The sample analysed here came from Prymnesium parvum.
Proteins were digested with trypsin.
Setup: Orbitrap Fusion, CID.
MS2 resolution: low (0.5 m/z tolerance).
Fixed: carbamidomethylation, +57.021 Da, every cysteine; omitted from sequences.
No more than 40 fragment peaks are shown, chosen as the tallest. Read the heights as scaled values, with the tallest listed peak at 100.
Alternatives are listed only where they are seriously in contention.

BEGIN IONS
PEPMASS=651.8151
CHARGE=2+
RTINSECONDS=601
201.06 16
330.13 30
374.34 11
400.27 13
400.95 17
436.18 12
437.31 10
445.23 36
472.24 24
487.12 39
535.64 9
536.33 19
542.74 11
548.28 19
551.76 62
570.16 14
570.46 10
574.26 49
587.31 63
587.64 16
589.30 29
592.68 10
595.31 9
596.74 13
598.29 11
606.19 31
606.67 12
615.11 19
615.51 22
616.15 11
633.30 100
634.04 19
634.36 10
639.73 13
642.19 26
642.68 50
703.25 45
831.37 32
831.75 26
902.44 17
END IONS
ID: AEEAAKEEAQAR
Est. probability: 99%
Other possibilities: n/a
Mods: none; Formula: C52H87N17O22; Calculated monoisotopic mass: 1301.6212 Da; Mass error: -4.2 ppm; Protein's organism: Prymnesium parvum; Order taken from the database: A1-E2, Q10-R12
Peak assignments: y10++ at 551.76; parent-H2O++ at 642.68; y5 at 574.26; y6 at 703.25; y9++ at 487.12; y4 at 445.23; y7 at 831.37; b3 at 330.13; b5 at 472.24; y8 at 902.44; b2 at 201.06; y3 at 374.34